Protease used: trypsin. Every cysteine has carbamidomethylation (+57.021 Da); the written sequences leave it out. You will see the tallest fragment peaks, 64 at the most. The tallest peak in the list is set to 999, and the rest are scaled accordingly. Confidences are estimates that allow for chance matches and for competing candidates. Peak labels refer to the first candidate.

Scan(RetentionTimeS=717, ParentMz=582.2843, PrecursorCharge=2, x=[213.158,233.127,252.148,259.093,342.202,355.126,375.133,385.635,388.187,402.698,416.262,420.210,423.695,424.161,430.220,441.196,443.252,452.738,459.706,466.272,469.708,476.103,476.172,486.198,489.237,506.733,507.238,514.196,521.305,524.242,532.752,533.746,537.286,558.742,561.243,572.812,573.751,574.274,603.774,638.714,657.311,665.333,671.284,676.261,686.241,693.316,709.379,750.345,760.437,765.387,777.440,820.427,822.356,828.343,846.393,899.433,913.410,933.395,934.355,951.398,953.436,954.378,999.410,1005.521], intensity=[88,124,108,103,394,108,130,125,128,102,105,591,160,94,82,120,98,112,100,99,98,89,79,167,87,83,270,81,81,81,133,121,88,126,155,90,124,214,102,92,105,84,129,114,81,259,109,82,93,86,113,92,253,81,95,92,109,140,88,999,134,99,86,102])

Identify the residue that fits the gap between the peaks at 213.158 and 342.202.
gap=129.044; residue=glutamate (E); residue mass=129.043

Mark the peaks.
213.158 [b2]; 342.202 [b3]; 420.210 [y4]; 507.238 [y5]; 532.752 [y9(2+)]; 693.316 [y6]; 822.356 [y7]; 933.395 [y8-H2O]; 951.398 [y8]

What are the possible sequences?
VIEEWSTGDK 99%

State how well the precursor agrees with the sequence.
Calc. m/z 582.2826, error +2.9 ppm.